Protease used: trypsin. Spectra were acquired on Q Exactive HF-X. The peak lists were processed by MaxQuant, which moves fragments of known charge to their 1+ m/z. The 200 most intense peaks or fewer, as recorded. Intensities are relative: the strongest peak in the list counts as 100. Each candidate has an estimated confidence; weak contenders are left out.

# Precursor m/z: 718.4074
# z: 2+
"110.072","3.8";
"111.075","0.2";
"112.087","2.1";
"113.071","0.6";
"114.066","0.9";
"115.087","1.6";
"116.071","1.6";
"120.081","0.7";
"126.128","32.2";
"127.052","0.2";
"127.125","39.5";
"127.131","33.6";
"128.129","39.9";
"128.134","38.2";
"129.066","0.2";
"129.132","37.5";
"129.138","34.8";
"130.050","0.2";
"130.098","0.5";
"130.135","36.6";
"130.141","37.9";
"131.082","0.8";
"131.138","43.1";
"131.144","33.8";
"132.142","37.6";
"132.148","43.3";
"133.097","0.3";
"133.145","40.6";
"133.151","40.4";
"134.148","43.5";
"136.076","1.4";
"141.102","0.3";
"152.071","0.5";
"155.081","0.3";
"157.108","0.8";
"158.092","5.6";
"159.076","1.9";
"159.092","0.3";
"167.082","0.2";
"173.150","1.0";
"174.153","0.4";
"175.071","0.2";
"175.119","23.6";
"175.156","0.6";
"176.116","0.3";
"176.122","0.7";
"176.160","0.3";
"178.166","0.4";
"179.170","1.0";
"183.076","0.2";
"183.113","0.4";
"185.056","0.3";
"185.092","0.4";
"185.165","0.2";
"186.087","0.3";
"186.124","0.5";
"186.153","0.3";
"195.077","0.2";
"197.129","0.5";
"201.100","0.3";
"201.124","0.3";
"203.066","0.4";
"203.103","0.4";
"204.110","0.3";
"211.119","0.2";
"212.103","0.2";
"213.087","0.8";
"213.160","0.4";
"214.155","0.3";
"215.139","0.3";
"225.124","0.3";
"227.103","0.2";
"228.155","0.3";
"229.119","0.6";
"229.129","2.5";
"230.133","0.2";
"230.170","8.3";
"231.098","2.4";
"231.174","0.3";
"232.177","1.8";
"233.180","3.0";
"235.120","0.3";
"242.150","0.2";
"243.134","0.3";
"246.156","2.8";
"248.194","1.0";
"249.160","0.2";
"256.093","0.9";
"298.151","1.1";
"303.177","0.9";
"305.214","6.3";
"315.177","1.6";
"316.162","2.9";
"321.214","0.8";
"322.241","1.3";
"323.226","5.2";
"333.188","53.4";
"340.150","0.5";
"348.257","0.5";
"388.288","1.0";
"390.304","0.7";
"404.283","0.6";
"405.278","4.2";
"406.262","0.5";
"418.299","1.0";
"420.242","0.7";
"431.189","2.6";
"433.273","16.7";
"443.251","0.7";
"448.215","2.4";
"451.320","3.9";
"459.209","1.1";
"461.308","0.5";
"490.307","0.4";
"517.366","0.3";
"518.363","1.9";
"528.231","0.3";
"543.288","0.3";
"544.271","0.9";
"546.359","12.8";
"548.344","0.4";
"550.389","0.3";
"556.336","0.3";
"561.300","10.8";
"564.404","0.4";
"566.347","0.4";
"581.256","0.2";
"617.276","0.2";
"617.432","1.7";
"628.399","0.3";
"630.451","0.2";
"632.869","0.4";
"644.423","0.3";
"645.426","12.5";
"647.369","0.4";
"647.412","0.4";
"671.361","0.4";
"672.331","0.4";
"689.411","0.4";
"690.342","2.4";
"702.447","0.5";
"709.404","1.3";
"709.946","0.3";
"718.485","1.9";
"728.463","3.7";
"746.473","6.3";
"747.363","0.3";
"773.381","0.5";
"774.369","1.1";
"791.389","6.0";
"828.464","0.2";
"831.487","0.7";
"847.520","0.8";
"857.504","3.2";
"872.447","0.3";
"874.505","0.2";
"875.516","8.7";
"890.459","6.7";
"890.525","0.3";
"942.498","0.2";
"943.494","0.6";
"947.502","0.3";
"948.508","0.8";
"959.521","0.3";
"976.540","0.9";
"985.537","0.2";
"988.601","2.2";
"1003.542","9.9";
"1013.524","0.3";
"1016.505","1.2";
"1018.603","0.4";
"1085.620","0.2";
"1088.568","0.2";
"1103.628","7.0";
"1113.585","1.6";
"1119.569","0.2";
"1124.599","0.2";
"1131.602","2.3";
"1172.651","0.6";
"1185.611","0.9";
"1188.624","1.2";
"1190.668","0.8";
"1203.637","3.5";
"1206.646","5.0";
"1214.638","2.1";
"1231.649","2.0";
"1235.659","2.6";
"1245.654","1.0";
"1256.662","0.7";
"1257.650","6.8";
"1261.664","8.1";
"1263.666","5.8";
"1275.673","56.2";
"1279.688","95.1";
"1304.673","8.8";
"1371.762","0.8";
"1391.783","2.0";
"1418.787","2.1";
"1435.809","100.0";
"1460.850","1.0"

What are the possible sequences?
[TMTpro]-QLVTELDSAR
Probability correct: 0.99

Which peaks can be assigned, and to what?
mz,ion
112.09,R-NH3 immonium
126.13,reporter
127.13,reporter
127.13,reporter
128.13,reporter
128.13,reporter
129.13,reporter
129.14,reporter
130.14,reporter
130.14,reporter
131.14,reporter
131.14,reporter
132.14,reporter
132.15,reporter
133.15,reporter
133.15,reporter
134.15,reporter
157.11,y1-H2O
158.09,y1-NH3
175.12,y1
176.12,y1+i
229.13,y2-NH3
230.13,y2-NH3+i
246.16,y2
305.21,intact tag
315.18,y3-H2O
316.16,y3-NH3
333.19,y3
405.28,a1
431.19,y4-NH3
433.27,b1
443.25,internal LVTE
448.22,y4
459.21,internal TELD
518.36,a2
543.29,y5-H2O
544.27,y5-NH3
546.36,b2
561.30,y5
617.43,a3
628.40,b3-NH3
645.43,b3
672.33,y6-H2O
690.34,y6
709.40,p-H2O(2+)
718.49,a4
728.46,b4-H2O
746.47,b4
773.38,y7-H2O
774.37,y7-NH3
791.39,y7
847.52,a5
857.50,b5-H2O
872.45,y8-H2O
875.52,b5
890.46,y8
985.54,y9-H2O
988.60,b6
1003.54,y9
1085.62,b7-H2O
1103.63,b7
1172.65,b8-H2O
1190.67,b8
1435.81,p

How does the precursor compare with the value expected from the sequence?
Error 0.0 ppm vs. calculated m/z 718.4074.

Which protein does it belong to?
Early endosome antigen 1 (EEA1, A0A9F5MV58), residues 991 to 1000.

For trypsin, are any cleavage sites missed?
No missed cleavages.

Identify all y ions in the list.
y1, y2, y3, y4, y5, y6, y7, y8 and y9.